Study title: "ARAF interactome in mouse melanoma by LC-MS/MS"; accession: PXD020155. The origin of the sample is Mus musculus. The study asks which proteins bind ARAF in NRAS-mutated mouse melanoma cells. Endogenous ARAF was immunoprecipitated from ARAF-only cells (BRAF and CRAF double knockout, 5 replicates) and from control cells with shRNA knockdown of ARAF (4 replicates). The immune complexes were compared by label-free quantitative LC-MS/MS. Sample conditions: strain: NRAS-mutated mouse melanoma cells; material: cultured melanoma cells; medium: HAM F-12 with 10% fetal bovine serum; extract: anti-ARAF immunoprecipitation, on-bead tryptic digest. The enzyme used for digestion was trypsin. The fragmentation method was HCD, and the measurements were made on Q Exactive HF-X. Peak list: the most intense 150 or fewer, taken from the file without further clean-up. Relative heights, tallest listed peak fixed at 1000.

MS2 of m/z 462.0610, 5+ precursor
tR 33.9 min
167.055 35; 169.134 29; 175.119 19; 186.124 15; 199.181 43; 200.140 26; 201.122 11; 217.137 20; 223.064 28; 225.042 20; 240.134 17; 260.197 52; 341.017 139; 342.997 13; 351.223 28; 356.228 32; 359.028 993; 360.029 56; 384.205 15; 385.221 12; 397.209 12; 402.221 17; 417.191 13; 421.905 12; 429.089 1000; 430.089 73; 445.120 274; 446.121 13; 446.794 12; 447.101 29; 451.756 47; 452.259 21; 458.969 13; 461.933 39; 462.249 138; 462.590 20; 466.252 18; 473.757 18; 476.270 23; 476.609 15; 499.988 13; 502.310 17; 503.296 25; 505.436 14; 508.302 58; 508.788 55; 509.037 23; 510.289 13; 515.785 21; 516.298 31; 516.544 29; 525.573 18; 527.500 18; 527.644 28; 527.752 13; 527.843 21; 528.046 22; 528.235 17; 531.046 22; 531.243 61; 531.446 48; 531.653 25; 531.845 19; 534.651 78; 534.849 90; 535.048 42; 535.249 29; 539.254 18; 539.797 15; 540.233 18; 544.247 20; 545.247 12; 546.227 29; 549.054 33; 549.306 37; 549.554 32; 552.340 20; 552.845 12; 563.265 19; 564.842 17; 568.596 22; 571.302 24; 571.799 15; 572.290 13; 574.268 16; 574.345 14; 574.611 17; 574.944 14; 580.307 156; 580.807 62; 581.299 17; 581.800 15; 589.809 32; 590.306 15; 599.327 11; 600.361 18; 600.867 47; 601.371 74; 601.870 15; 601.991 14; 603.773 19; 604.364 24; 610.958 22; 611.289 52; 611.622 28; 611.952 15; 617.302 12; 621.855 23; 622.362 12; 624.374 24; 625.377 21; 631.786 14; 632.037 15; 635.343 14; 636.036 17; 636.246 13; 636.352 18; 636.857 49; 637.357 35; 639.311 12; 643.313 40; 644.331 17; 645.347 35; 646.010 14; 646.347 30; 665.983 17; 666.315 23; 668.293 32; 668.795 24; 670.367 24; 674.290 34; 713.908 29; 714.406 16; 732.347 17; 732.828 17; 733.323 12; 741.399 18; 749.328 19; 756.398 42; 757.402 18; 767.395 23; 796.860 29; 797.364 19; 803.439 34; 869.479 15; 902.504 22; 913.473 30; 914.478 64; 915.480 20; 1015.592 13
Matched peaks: y2 = 260.197, y7 = 803.439, y7²⁺ = 402.221, y8 = 902.504, y8²⁺ = 451.756, y9 = 1015.592, y9²⁺ = 508.302, y10²⁺ = 564.842, y11²⁺ = 621.855, y13²⁺ = 713.908, y13³⁺ = 476.270, b10²⁺ = 589.809, b10-NH3²⁺ = 581.299, a2 = 217.137, y8²⁺ 13C = 452.259, b10-NH3²⁺ 13C = 581.800, b10²⁺ 13C = 590.306, y11²⁺ 13C = 622.362, y13²⁺ 13C = 714.406
Peptide candidates:
1. IMHRDVKPSNILVNSRGEIK	0.90
Mods: none; Molecular formula: C99H172N32O29S; Calculated monoisotopic mass: 2305.2689 Da; Matched intensity: 8%; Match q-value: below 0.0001; Precursor neutral mass: 2305.269 Da; Order not fixed by the main ion series: I1-K7, P8-S9, N14-E18, I19-K20